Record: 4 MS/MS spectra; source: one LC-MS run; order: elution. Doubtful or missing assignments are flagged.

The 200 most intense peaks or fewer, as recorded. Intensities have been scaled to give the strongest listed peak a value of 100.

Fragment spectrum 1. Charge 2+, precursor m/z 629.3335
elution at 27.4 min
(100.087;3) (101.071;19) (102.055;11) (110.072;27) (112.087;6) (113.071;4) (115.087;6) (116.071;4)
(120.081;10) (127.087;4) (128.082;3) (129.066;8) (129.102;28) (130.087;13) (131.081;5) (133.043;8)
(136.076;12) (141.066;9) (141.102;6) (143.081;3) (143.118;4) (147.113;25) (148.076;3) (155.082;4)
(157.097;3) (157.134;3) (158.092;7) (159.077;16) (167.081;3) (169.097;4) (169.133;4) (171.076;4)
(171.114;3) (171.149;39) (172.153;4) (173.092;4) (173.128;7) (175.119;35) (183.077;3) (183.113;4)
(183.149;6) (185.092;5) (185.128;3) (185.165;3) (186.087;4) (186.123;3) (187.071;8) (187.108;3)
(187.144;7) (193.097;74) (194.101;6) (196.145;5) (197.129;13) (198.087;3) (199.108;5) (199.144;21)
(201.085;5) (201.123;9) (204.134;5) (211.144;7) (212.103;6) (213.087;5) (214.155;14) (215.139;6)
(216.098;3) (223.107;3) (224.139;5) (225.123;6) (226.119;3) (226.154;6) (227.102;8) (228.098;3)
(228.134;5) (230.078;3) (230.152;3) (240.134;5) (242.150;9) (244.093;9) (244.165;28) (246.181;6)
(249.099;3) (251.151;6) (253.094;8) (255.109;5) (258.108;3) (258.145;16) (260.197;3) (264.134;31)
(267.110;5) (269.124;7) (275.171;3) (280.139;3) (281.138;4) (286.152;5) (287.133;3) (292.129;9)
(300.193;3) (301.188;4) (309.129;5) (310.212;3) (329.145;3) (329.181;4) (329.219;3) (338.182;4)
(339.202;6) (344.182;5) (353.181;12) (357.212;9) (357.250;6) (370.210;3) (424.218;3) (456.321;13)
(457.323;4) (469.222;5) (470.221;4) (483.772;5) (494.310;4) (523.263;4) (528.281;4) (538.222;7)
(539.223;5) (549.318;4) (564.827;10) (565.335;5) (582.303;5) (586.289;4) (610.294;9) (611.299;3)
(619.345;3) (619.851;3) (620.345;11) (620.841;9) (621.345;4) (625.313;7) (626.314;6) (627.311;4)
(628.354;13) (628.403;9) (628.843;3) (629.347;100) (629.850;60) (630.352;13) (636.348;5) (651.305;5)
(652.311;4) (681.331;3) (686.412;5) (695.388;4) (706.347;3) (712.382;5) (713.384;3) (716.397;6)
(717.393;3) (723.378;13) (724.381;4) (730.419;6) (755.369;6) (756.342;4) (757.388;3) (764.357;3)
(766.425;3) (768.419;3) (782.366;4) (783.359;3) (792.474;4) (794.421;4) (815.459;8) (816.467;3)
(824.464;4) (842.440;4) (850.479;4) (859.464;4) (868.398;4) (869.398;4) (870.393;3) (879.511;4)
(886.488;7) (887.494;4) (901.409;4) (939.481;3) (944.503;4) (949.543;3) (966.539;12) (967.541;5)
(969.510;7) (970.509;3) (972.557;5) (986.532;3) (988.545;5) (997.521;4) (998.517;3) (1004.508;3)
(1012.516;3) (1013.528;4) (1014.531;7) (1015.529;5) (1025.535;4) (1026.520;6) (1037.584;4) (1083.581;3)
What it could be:
1. [Carbamidomethyl]-YASSANLHLPK | about even, 60%
2. anything else | about even, 40%
Assigned peaks: 110.072 imm H, 129.102 y1-H2O+, 130.087 y1-NH3+, 136.076 imm Y, 147.113 y1+, 193.097 a1+, 194.101 a1+ M+1, 226.154 y2-H2O+, 244.165 y2+, 264.134 a2+, 292.129 b2+, 357.250 y3+, 483.772 y9++, 494.310 y4+, 764.357 b7+, 792.474 y7+, 879.511 y8+, 901.409 b8+, 966.539 y9+, 967.541 y9+ M+1

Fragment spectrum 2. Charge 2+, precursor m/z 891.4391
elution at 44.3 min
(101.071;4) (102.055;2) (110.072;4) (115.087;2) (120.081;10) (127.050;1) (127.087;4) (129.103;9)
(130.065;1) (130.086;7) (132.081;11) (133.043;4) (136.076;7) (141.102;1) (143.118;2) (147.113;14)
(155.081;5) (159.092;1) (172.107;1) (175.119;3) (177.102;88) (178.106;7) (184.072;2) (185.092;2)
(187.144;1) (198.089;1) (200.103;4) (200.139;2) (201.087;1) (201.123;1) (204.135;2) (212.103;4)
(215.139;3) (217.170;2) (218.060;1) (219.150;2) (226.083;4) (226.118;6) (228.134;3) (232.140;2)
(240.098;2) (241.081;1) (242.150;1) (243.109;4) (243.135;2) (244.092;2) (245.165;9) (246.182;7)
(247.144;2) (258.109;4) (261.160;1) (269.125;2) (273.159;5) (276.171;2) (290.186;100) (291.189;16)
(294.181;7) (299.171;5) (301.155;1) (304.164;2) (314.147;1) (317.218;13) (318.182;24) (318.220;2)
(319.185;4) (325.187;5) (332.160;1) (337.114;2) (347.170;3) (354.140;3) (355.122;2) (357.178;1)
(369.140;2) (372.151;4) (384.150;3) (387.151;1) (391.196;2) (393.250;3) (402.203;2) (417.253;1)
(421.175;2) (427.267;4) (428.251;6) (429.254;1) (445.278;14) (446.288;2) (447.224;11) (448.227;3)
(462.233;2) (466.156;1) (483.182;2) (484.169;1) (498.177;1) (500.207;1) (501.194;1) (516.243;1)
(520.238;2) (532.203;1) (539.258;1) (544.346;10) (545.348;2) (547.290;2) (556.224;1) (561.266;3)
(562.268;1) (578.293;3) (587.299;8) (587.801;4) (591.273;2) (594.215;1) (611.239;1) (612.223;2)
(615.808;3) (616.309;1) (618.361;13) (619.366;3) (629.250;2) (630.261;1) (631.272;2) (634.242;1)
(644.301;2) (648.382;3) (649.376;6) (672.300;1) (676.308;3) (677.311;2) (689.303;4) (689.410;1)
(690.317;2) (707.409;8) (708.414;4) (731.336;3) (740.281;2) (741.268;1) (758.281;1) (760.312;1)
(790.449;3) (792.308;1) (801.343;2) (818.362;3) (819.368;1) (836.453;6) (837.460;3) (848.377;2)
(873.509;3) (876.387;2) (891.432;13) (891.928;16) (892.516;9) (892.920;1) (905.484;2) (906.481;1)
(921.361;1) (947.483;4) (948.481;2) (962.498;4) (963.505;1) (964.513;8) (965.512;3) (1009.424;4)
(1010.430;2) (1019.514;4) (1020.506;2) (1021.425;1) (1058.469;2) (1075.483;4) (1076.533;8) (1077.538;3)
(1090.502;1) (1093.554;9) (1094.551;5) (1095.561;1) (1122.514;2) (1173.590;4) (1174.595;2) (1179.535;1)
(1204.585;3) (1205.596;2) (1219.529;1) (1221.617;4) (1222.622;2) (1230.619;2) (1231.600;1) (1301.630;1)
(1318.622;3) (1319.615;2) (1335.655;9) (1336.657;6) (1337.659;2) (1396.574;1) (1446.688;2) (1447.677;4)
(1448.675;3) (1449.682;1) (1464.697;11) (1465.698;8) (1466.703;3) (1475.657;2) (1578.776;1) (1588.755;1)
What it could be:
1. [Carbamidomethyl]-FLENQEQEYVQAVK | about even, 60%
2. anything else | about even, 40%
Assigned peaks: 101.071 imm Q, 102.055 imm E, 120.081 imm F, 129.103 y1-H2O+, 130.086 y1-NH3+, 136.076 imm Y, 147.113 y1+, 172.107 QA-CO internal, 177.102 a1+, 178.106 a1+ M+1, 200.103 QA internal, 200.139 VQ-CO internal, 215.139 LE-CO internal, 226.083 EN-H2O internal, 228.134 VQ internal, 240.098 QE-H2O internal, 243.109 NQ internal, 243.135 LE internal, 244.092 EN internal, 246.182 y2+, 258.109 QE internal, 290.186 a2+, 291.189 a2+ M+1, 299.171 VQA internal, 317.218 y3+, 318.182 b2+, 318.220 y3+ M+1, 319.185 b2+ M+1, 354.140 ENQ-H2O internal, 357.178 LEN internal, 369.140 EQE-H2O internal, 372.151 ENQ internal, 387.151 EQE internal, 391.196 YVQ internal, 421.175 QEY internal, 427.267 y4-H2O+, 428.251 y4-NH3+, 429.254 y4-NH3+ M+1, 445.278 y4+, 447.224 b3+, 448.227 b3+ M+1, 462.233 YVQA internal, 500.207 NQEQ internal, 501.194 ENQE internal, 520.238 QEYV internal, 544.346 y5+, 545.348 y5+ M+1, 561.266 b4+, 562.268 b4+ M+1, 672.300 b5-NH3+, 707.409 y6+, 708.414 y6+ M+1, 801.343 b6-NH3+, 818.362 b6+, 819.368 b6+ M+1, 836.453 y7+, 837.460 y7+ M+1, 947.483 y8-NH3+, 948.481 y8-NH3+ M+1, 964.513 y8+, 965.512 y8+ M+1, 1076.533 y9-NH3+, 1077.538 y9-NH3+ M+1, 1093.554 y9+, 1094.551 y9+ M+1, 1095.561 y9+ M+2, 1204.585 y10-NH3+, 1205.596 y10-NH3+ M+1, 1221.617 y10+, 1222.622 y10+ M+1, 1318.622 y11-NH3+, 1319.615 y11-NH3+ M+1, 1335.655 y11+, 1336.657 y11+ M+1, 1337.659 y11+ M+2, 1446.688 y12-H2O+, 1464.697 y12+, 1465.698 y12+ M+1, 1466.703 y12+ M+2

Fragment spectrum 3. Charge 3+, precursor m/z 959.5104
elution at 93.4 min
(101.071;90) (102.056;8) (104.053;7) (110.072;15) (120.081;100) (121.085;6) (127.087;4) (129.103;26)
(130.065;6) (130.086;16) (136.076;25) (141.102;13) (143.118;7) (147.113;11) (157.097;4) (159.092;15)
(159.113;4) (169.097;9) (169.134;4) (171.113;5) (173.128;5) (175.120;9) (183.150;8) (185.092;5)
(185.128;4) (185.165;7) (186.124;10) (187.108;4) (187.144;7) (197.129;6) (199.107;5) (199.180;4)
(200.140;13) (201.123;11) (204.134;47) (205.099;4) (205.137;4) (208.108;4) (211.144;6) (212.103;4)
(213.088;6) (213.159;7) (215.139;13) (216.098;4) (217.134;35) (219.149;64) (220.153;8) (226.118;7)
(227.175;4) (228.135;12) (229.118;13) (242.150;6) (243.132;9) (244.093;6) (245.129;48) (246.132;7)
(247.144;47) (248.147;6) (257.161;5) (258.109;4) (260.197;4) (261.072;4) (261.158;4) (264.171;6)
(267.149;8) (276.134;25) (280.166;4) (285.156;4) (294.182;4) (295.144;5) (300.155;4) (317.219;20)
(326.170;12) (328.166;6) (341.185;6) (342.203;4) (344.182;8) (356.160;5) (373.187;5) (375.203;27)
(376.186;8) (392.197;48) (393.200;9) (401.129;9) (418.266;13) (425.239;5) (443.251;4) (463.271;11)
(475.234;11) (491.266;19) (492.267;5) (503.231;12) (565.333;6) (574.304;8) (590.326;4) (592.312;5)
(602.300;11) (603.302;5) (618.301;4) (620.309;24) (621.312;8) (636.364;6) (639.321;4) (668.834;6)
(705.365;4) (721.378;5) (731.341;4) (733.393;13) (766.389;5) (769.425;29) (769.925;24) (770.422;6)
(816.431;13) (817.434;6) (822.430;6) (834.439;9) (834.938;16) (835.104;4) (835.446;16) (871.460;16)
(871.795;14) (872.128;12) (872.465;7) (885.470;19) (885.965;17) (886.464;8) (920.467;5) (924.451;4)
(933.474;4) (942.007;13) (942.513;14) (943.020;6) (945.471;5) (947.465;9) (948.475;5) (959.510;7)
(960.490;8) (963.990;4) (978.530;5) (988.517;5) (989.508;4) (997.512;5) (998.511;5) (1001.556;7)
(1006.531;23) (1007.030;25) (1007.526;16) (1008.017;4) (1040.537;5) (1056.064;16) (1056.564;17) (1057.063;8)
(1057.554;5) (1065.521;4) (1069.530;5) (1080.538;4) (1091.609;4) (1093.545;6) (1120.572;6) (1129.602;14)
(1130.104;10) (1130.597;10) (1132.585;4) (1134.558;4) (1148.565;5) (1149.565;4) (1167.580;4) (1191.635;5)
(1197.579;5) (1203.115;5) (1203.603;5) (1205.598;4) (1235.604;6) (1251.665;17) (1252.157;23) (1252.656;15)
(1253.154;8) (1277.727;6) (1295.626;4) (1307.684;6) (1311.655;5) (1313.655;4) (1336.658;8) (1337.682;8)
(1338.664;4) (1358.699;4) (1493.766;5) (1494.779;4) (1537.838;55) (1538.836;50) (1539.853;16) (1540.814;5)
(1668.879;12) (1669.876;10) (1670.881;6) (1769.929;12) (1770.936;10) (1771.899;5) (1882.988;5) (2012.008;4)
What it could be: not identified

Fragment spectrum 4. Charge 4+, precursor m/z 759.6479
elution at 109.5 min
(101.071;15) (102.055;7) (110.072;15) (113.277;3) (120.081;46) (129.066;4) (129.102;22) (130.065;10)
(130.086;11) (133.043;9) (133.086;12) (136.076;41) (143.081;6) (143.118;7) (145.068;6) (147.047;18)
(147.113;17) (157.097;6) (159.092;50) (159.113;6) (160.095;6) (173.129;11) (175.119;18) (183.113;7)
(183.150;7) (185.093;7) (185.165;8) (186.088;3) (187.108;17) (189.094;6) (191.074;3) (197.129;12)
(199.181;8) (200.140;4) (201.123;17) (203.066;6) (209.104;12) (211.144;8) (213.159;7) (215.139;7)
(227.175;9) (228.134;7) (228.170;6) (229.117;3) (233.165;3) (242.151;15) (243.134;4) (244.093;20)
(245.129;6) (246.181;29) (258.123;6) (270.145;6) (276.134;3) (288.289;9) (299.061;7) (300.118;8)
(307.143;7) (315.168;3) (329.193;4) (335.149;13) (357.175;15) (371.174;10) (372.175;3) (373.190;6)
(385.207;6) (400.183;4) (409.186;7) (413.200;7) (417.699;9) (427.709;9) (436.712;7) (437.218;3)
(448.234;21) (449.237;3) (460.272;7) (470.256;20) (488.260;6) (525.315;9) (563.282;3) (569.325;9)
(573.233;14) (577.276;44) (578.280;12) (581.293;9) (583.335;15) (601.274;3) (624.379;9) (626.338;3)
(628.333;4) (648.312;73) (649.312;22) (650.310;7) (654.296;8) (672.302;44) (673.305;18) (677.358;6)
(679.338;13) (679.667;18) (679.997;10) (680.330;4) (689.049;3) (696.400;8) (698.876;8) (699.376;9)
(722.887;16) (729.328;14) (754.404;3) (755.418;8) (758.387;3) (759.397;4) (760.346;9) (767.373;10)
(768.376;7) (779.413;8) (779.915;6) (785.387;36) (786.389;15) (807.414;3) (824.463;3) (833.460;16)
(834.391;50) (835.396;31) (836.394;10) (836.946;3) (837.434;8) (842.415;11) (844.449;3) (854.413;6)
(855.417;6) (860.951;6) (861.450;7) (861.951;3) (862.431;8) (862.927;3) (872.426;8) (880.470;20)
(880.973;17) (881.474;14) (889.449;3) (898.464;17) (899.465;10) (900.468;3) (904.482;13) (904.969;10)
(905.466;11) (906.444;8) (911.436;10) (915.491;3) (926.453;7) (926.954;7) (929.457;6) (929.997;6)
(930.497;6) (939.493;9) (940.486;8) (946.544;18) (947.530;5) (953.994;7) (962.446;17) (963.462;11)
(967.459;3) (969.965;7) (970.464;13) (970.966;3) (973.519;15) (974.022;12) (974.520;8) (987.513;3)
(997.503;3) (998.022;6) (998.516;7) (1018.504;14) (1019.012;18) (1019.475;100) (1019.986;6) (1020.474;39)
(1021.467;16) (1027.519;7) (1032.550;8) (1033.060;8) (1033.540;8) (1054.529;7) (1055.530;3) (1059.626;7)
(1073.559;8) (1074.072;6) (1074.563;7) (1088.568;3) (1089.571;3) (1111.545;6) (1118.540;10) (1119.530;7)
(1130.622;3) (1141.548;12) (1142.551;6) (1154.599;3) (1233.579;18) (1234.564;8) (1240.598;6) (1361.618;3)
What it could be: no reliable match

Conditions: Organisms in this study: Homo sapiens and Mus musculus. Proteolysis was carried out with trypsin. Fragmentation type: HCD.